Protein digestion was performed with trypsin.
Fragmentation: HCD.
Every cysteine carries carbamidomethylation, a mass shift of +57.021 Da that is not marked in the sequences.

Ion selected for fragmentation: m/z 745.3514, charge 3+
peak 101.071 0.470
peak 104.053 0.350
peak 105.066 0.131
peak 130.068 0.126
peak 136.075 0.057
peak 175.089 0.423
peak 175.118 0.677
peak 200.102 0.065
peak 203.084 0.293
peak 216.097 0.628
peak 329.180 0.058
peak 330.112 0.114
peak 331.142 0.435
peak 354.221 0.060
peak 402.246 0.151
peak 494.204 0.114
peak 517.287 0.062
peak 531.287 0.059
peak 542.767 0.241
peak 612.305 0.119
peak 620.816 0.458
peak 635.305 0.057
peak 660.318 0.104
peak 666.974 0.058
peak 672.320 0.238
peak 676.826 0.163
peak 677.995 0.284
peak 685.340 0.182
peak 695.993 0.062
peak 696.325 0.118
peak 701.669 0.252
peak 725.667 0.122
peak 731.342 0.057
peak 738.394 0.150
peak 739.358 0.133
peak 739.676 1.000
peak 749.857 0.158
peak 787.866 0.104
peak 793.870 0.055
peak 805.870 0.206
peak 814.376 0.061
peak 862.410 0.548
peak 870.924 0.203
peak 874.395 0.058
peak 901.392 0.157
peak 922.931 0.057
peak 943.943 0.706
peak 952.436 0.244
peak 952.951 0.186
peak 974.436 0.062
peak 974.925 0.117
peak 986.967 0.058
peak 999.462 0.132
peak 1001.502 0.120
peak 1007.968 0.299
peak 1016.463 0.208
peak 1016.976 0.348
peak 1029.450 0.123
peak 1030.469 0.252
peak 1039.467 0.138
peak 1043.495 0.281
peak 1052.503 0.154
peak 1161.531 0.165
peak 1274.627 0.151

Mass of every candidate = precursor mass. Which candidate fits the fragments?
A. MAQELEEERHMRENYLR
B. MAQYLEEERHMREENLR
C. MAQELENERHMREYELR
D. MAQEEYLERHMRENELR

The answer is B, MAQYLEEERHMREENLR. A count of matched b and y ions gives 4 for A, 15 for B, 4 for C and 10 for D.

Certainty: very high, 99%
Interpreted peaks: 101.071 [immonium Q], 104.053 [immonium M], 136.075 [immonium Y], 175.089 [a(2)], 175.118 [y(1)], 200.102 [internal-AQ], 203.084 [b(2)], 331.142 [b(3)], 402.246 [y(3)], 494.204 [b(4)], 531.287 [y(4)], 542.767 [y(8)^2+], 612.305 [y(9)-17^2+], 620.816 [y(9)^2+], 635.305 [y(14)^3+], 660.318 [y(5)], 676.826 [y(10)-17^2+], 677.995 [y(15)^3+], 685.340 [y(10)^2+], 701.669 [y(16)^3+], 739.358 [precursor-18^3+], 739.676 [precursor-17^3+], 749.857 [y(11)^2+], 787.866 [b(12)^2+], 805.870 [y(12)-17^2+], 814.376 [y(12)^2+], 862.410 [y(13)-17^2+], 870.924 [y(13)^2+], 943.943 [y(14)-17^2+], 1007.968 [y(15)-17^2+], 1030.469 [b(16)^2+], 1043.495 [y(16)-17^2+]